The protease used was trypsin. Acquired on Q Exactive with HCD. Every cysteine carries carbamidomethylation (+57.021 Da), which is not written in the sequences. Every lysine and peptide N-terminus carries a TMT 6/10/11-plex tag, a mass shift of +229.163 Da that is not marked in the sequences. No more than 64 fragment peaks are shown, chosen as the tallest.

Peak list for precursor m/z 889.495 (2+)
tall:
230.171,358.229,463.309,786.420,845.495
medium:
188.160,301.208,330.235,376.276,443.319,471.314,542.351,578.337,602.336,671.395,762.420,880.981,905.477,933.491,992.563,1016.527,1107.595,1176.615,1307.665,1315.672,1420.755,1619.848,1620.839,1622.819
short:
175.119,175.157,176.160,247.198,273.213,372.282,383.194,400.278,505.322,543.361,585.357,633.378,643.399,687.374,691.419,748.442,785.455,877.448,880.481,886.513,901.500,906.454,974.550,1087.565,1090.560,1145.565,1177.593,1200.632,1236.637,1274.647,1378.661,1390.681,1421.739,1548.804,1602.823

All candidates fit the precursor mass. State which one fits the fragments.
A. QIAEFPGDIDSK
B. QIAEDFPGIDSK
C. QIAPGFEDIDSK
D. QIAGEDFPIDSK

Candidate B, QIAEDFPGIDSK.

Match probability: 0.99
Ions assigned: y1 at 376.276, y2 at 463.309, y3 at 578.337, y4 at 691.419, y5 at 748.442, y6 at 845.495, y7 at 992.563, y8 at 1107.595, y9 at 1236.637, y10 at 1307.665, y11 at 1420.755, b1 at 358.229, b2 at 471.314, b3 at 542.351, b4 at 671.395, b5 at 786.420, b6 at 933.491, b8 at 1087.565, b10 at 1315.672, y7-H2O at 974.550, y8-NH3 at 1090.560, a1 at 330.235, a2 at 443.319, a4 at 643.399, precursor-H2O 2+ at 880.481, precursor-NH3 2+ at 880.981, int. PGID at 383.194, cleaved tag at 230.171